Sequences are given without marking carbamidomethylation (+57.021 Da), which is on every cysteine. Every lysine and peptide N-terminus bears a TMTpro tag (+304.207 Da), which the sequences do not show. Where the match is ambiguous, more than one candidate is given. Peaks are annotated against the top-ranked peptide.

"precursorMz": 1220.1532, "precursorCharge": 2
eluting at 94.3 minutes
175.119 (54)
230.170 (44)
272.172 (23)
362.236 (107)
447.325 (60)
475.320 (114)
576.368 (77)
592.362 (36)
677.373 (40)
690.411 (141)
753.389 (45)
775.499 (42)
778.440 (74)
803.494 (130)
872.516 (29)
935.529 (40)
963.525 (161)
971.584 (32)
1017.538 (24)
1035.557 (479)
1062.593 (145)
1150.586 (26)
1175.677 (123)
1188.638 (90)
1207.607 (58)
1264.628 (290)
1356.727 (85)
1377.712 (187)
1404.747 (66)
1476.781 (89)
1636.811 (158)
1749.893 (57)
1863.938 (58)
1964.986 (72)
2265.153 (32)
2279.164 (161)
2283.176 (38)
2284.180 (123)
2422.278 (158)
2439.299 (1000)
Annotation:
175.119  y1
677.373  y6
1035.557  y10
1150.586  y11
1207.607  y12
1264.628  y13
1377.712  y14
1476.781  y15
1636.811  y16
1749.893  y17
1863.938  y18
1964.986  y19
362.236  b1
475.320  b2
576.368  b3
690.411  b4
803.494  b5
963.525  b6
1062.593  b7
1175.677  b8
1404.747  b11
1017.538  y10-H2O
447.325  a2
775.499  a5
935.529  a6
2439.299  precursor
Candidate peptides:
  GITNLCVIGGDGSLTGANLFR (65%)
  GITNLCVIGGDGSLTGANIFR (30%)

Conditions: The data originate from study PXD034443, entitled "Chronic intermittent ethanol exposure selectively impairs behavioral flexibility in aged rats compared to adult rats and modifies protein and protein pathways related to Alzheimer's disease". Derived from Rattus norvegicus. Experimental condition: material: hippocampus; time: young adult (8 weeks old at start); tmt mix: ethanol gavage and water gavage rats; fraction: 12. The protein sample was treated with trypsin for digestion. Instrument | Q Exactive HF.